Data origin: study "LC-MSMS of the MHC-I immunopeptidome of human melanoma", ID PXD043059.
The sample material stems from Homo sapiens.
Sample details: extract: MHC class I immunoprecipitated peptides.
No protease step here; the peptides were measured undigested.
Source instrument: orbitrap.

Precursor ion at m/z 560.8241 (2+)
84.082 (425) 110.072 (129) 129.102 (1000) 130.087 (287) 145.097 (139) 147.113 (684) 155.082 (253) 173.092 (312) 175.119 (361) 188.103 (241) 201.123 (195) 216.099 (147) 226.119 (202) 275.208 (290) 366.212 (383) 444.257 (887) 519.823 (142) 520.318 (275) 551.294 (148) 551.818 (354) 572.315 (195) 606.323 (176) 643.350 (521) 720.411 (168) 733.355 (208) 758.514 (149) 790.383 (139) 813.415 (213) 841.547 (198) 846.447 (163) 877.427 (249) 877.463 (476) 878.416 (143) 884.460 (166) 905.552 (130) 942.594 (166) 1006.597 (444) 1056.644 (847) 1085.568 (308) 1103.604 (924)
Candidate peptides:
* NTM[Oxidation]EKLIKK | 99%
Theoretical neutral mass: 1119.6322 Da
Mass error: +1.3 ppm
Intensity explained: 38%
Bonds covered: 6 of 8
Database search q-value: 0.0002
Residues the ladder does not order: E4-L6
Fragment matches:
129.10  y1-H2O
147.11  y1
1006.60  y8
84.08  imm(K-NH3)
551.82  precursor-H2O++
275.21  y2
130.09  y1-NH3
188.10  a2
733.36  b6
841.55  y7-CH4SO
942.59  y8-CH4SO
846.45  b7
758.51  y6
216.10  b2
905.55  y7